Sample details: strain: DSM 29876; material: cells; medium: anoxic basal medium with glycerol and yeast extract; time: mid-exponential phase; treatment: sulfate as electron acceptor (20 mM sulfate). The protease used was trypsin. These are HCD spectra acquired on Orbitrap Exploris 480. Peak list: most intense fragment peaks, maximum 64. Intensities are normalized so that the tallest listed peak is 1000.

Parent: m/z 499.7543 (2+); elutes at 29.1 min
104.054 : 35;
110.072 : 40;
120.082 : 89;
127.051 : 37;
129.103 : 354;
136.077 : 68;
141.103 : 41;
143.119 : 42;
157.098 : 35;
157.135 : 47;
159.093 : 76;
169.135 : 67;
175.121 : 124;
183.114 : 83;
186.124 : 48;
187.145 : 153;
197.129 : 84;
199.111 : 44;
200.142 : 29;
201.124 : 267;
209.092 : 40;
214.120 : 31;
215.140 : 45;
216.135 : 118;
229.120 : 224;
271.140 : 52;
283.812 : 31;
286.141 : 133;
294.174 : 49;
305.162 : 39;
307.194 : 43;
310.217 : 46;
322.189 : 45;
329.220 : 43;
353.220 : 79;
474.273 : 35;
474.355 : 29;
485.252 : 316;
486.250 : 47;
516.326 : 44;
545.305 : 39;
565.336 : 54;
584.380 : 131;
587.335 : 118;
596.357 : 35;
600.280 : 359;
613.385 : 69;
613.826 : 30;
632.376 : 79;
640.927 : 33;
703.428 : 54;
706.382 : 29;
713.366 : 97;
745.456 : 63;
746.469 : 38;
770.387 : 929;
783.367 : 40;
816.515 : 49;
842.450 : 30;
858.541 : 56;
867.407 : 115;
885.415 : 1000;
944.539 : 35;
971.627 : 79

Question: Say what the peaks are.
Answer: F immonium at 120.082, Y immonium at 136.077, y(1) at 175.121, a(2) at 201.124, b(2) at 229.120, b(3) at 286.141, y(2)-NH3 at 305.162, y(2) at 322.189, y(3) at 485.252, y(4) at 600.280, y(5) at 713.366, y(6) at 770.387, y(7)-H2O at 867.407, y(7) at 885.415

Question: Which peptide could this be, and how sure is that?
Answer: {"IDGLDYFR": 0.99}
Probable second peptide in the scan: SKIPVLLIEKLSR (3+, m/z 499.33): b(2) at 216.135, b(3) at 329.220, y(5) at 632.376, y(6) at 745.456, y(7) at 858.541, y(8) at 971.627